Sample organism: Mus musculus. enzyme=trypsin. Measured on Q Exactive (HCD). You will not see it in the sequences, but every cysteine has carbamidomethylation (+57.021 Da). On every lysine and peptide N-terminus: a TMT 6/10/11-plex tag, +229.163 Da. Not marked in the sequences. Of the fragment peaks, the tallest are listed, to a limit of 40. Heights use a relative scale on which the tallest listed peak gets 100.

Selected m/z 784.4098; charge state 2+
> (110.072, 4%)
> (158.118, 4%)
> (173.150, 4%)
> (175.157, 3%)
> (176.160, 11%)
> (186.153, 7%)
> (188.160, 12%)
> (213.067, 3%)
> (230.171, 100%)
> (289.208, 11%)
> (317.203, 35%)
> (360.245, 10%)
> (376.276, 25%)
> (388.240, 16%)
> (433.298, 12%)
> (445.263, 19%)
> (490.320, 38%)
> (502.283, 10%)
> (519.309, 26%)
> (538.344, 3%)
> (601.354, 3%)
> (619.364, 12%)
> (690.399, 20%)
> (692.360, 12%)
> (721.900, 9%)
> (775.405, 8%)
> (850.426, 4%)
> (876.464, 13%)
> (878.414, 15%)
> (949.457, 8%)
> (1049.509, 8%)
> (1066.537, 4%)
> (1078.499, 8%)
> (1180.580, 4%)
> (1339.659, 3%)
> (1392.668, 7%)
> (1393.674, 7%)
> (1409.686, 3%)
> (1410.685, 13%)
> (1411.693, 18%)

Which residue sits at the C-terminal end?
It is lysine (K).

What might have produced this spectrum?
SAGGW(+3.99)GEAEGGK
Estimated confidence: strong, 90%

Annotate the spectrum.
whole tag 230.171; a1 289.208; b1 317.203; a2 360.245; y1 376.276; b2 388.240; y2 433.298; b3 445.263; y3 490.320; b4 502.283; y4-H2O 601.354; y4 619.364; y5 690.399; b5 692.360; p-H2O(2+) 775.405; a7 850.426; y7 876.464; b7 878.414; b8 949.457; y8-NH3 1049.509; y8 1066.537; b9 1078.499; y10 1180.580

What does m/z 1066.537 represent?
At m/z 1066.537 the ion is y8, which denotes the last 8 residues (WGEAEGGK), charge 1+.

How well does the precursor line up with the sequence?
With a calculated m/z of 784.4095, the error comes to +0.4 ppm.

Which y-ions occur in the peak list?
y1, y2, y3, y4, y5, y7, y8 and y10.

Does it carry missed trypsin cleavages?
The peptide contains none.